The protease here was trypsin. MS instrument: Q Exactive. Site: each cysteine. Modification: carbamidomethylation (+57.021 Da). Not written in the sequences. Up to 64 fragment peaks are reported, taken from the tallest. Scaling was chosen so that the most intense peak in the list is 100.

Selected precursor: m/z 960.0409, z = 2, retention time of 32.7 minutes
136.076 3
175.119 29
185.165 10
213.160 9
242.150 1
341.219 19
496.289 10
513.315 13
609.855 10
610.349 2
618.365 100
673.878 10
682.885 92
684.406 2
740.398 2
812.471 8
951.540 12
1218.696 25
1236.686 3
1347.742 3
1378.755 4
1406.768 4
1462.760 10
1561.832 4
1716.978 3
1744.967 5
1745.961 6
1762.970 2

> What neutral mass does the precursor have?
The expression (m/z − 1.00728) × 2 evaluates to 1918.067 Da.

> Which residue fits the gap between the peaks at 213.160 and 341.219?
Gap: 128.059 | Match: glutamine (Q) | Residue mass: 128.059

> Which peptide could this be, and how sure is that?
VIQVDEPGLREGLPLQR (99%)

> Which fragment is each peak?
y_1 (175.12) | y_4 (513.32) | y_7 (812.47) | y_11^2+ (618.37) | y_12^2+ (682.89) | y_13^2+ (740.40) | b_2 (213.16) | b_3 (341.22) | b_13 (1406.77) | b_16 (1744.97) | y_4-17 (496.29) | y_11-17 (1218.70) | y_11-17^2+ (609.86) | y_12-17 (1347.74) | y_12-18^2+ (673.88) | y_13-17 (1462.76) | y_14-17 (1561.83) | a_2 (185.17) | internal IQ (242.15) | b_16 isotope (1745.96)

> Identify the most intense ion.
Peak at m/z 618.365, assigned y_11^2+: the last 11 residues (PGLREGLPLQR), charge 2+.

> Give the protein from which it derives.
5-methyltetrahydropteroyltriglutamate--homocysteine S-methyltransferase (LMXM_30_0010, E9B1E9), residues 609 to 625.

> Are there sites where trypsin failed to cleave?
The chain stayed uncut after R10, which makes 1.